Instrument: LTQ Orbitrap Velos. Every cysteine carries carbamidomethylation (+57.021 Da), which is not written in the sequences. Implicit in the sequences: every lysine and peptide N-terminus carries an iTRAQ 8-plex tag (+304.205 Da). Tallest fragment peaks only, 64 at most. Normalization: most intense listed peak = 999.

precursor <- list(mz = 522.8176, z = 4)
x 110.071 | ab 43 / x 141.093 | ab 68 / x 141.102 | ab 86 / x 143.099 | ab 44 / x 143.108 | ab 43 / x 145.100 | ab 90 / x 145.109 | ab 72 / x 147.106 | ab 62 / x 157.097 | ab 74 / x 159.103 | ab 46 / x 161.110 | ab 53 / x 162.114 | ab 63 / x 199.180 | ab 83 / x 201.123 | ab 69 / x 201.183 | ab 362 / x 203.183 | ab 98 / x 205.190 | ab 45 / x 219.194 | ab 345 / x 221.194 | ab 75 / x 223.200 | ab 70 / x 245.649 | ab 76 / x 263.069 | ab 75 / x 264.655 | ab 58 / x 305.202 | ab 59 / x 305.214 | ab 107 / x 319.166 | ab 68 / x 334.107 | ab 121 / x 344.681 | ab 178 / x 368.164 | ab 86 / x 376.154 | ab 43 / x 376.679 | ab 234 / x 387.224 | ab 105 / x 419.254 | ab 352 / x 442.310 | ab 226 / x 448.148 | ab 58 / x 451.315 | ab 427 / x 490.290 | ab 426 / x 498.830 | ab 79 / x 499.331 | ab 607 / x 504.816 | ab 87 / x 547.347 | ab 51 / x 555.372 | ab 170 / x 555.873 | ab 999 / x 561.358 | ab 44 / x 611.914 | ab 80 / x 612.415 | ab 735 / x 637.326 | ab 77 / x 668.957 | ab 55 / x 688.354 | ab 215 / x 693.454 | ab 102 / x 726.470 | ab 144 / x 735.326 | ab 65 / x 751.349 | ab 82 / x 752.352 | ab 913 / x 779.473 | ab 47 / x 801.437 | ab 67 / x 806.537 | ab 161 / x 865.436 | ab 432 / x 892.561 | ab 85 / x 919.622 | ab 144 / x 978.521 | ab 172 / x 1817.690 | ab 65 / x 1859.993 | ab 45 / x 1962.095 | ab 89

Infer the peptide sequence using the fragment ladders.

Precursor (4+) at m/z 522.8176: neutral mass 2087.241 Da.

For the b series, read from the N-terminus and start from a proton (1.007):
b1 419.254: +418.247 = N with the terminal +304.21
b2 490.290: +71.036 = A
b3 637.326: +147.036 = M(+15.99)
b4 752.352: +115.026 = D
b5 865.436: +113.084 = L/I
b6 978.521: +113.085 = L/I
Going from the last b ion to the whole peptide (MH+ minus water): 1091.72 = a gap (residues unknown)

From these steps alone: NAM[+15.9949]DLL[1091.72 Da]. I and L are not distinguished.

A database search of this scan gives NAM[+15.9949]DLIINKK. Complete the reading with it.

1091.72 Da is INK[+304.2054]K[+304.2054], whose residues add up to 1091.728.
Whole peptide: calculated 2087.254 Da, measured 2087.241.

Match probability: 0.99
Fragment matches: int(M[+15.9949]D) = 263.069 | cleaved tag = 305.214 | int(AM[+15.9949]D) = 334.107 | int(M[+15.9949]DL) = 376.154 | b(1) = 419.254 | y(2) 2+ = 442.310 | y(1) = 451.315 | b(2) = 490.290 | y(3) 2+ = 499.331 | int(NK) = 547.347 | y(4) 2+ = 555.873 | y(5) 2+ = 612.415 | b(3) = 637.326 | y(6) 2+ = 668.957 | b(4)-CH4SO = 688.354 | y(7) 2+ = 726.470 | b(4)-NH3 = 735.326 | b(4) = 752.352 | b(5)-CH4SO = 801.437 | b(5) = 865.436 | b(6) = 978.521